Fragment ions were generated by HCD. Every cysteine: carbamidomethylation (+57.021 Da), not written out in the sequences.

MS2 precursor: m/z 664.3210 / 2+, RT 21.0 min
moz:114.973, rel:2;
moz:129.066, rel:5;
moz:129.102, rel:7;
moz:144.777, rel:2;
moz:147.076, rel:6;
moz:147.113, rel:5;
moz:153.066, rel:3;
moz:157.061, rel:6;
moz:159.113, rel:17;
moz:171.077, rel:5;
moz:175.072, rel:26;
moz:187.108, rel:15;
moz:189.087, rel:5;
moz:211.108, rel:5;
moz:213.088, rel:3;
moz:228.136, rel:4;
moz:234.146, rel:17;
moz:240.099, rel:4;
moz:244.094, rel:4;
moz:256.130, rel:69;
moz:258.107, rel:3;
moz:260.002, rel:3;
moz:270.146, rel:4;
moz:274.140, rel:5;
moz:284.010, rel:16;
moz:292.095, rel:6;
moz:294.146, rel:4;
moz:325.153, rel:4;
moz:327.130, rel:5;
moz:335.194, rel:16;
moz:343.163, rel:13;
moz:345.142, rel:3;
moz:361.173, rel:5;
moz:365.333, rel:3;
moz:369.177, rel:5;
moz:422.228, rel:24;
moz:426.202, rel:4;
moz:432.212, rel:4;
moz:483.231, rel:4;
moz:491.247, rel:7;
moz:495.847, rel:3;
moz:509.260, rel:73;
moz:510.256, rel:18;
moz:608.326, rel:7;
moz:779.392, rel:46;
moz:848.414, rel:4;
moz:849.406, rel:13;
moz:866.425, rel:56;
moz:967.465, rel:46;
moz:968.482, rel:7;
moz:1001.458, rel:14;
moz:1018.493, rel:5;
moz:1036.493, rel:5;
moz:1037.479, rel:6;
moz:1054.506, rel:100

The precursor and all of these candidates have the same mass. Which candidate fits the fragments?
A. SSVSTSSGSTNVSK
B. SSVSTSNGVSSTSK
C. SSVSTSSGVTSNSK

The answer is B.

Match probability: 99%
Peak assignments: 129.102: y1-H2O | 147.076: a2 | 147.113: y1 | 157.061: b2-H2O | 159.113: SV-CO internal | 171.077: ST-H2O internal | 175.072: b2 | 187.108: SV internal | 189.087: ST internal | 234.146: y2 | 256.130: b3-H2O | 274.140: b3 | 335.194: y3 | 343.163: b4-H2O | 361.173: b4 | 422.228: y4 | 491.247: y5-H2O | 509.260: y5 | 608.326: y6 | 779.392: y8 | 848.414: y9-H2O | 849.406: y9-NH3 | 866.425: y9 | 967.465: y10 | 1036.493: y11-H2O | 1037.479: y11-NH3 | 1054.506: y11